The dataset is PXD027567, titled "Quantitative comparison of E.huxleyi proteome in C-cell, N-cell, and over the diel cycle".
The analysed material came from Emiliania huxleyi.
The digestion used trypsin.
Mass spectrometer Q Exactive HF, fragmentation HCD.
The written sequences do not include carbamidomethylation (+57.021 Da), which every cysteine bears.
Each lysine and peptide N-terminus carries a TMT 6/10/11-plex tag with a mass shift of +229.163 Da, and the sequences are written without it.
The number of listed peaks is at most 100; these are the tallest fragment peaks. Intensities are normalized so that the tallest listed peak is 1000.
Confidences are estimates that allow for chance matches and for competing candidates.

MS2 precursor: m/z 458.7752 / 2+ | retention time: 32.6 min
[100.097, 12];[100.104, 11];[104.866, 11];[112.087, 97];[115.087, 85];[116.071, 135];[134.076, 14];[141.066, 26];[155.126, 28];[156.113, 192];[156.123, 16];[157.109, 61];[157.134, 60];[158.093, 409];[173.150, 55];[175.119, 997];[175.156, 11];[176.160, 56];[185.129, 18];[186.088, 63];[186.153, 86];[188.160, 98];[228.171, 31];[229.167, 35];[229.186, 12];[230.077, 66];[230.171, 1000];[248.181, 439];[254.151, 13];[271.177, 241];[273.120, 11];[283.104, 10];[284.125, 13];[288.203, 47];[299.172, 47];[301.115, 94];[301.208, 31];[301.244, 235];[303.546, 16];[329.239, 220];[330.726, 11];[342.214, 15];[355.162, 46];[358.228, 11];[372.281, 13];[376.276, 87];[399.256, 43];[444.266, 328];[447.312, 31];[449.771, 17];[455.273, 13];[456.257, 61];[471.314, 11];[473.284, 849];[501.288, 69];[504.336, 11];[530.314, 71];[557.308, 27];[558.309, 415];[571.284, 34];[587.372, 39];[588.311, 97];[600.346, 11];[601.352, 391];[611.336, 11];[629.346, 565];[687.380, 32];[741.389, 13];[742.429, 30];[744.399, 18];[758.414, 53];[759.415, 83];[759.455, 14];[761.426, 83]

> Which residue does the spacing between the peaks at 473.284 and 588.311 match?
The gap comes to 115.027. The residue that fits is aspartate (D), residue mass 115.027.

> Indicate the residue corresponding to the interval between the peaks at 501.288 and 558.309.
A difference of 57.021 is observed; it matches glycine (G), residue mass 57.021.

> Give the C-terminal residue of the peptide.
R, that is, arginine.

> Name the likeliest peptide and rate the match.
{"VDGGALR": 0.98}

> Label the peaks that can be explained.
112.087 = imm R-NH3, 157.109 = y1-H2O, 157.134 = internal-AL-CO, 158.093 = y1-NH3, 175.119 = y1, 185.129 = internal-AL, 186.088 = internal-GGA, 230.077 = internal-DGG, 230.171 = whole tag, 271.177 = y2-NH3, 288.203 = y2, 299.172 = internal-GGAL, 301.115 = internal-DGGA, 301.244 = a1, 329.239 = b1, 342.214 = y3-NH3, 444.266 = b2, 449.771 = precursor-H2O(2+), 456.257 = y5-NH3, 473.284 = y5, 501.288 = b3, 530.314 = a4, 558.309 = b4, 571.284 = y6-NH3, 588.311 = y6, 601.352 = a5, 611.336 = b5-H2O, 629.346 = b5, 742.429 = b6

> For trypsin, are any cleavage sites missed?
No site was missed.

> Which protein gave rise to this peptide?
Carbohydrate kinase PfkB domain-containing protein (EHUX00137_LOCUS36820, A0A6V2VFW4), residues 584 to 590 (shared; other genes: 8).

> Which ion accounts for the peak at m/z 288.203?
For m/z 288.203, the assignment is y2: the last 2 residues (LR), charge 1+.

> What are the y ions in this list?
y1, y2, y5 and y6.